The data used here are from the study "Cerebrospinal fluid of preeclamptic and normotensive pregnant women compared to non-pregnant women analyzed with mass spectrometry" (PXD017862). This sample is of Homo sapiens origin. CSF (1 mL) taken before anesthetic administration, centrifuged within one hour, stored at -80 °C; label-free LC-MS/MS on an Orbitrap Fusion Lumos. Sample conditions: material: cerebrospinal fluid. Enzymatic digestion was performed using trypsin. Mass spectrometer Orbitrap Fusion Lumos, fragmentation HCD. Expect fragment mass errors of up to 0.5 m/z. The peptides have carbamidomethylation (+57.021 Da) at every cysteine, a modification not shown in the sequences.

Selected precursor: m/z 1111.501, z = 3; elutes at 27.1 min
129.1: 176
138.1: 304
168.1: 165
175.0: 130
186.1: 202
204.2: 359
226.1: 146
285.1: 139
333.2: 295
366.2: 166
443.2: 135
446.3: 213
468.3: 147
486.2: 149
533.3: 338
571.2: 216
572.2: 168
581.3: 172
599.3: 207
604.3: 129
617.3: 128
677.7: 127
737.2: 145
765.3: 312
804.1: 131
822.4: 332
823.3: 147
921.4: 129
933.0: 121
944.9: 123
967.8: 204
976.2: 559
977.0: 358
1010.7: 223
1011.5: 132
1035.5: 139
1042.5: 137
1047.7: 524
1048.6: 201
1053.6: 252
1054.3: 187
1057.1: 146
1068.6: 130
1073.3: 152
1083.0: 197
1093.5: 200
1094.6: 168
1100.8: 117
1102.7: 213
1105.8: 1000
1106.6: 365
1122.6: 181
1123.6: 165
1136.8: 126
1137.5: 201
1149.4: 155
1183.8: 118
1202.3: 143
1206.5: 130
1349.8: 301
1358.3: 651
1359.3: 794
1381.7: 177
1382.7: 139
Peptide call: SSQGGSLPSEEKGHPQEESEESNVSMASLGEK at M+1 (toss-up, 60%); else SSQGGSLPSEEKGHPQ[Deamidated]EESEESNVSMASLGEK (long shot, 20%)
Protein: Secretogranin-1 (CHGB, P05060); Location: 293-324; Organism: Homo sapiens
Annotation under the best match:
y25^2 1358.3
y18^2 976.2
y5 533.3
y8 822.4
y3 333.2
y29^3 1010.7
y4 446.3
b7-H2O 599.3
y21^2 1137.5
y11 1122.6
b14 1381.7
y1-H2O 129.1
b22^2 1149.4
y20^2 1073.3
b6-H2O 486.2
y8 iso1 823.3
b3-H2O 285.1
y10 1035.5
b14 iso1 1382.7
b16^2 804.1
b2 175.0
b23^2 1206.5
y6 604.3
y9 921.4
b7 617.3
b18^2 933.0